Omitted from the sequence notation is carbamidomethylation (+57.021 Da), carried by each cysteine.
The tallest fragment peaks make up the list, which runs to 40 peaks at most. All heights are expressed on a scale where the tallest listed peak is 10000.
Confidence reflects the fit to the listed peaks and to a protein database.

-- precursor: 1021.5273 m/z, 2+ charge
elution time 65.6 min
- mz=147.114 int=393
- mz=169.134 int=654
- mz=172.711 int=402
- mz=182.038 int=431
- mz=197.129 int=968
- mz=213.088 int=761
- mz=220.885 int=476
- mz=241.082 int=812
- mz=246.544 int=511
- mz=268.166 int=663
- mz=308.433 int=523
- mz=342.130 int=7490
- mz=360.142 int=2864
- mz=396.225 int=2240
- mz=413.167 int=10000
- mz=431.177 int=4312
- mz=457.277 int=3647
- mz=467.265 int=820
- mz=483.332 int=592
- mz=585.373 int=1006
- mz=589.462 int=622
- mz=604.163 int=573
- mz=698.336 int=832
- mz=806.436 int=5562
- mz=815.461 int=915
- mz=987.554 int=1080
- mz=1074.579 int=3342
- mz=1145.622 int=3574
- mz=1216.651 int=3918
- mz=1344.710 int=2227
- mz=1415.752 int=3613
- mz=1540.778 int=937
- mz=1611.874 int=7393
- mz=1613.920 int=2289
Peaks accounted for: 147.114 y1, 457.277 y5, 585.373 y6, 815.461 y8, 987.554 y10, 1074.579 y11, 1145.622 y12, 1216.651 y13, 1344.710 y14, 1415.752 y15, 1611.874 y17, 806.436 y17^2, 360.142 b3, 431.177 b4, 698.336 b7, 241.082 b2-H2O, 342.130 b3-H2O, 413.167 b4-H2O, 169.134 PV-CO internal, 197.129 PV internal, 268.166 APV internal, 396.225 PVAQ internal, 467.265 PVAQA internal
First choice: [+42.0106]-SETAPVAQAASTATEKPAAAK
Probability correct: 99%
Modified residues: acetylation on the N-terminus; Formula: C86H144N24O33; Monoisotopic mass: 2041.0328 Da; Precursor mass error: +3.6 ppm; Share of listed intensity explained: 89%; Cleavages seen: 12 of 20; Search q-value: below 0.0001; Protein match: Histone H1.1 (H1-1, P43275); Protein positions: 2-22; Taxon: Mus musculus; Measured neutral mass: 2041.040 Da; Order not fixed by the main ion series: S1-T3, P5-V6, T12-A13, T14-E15, P17-A20

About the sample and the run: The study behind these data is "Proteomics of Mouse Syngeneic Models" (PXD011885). Organism(s): Mus musculus. The sample was digested using trypsin. Mass spectrometer Q Exactive, fragmentation HCD.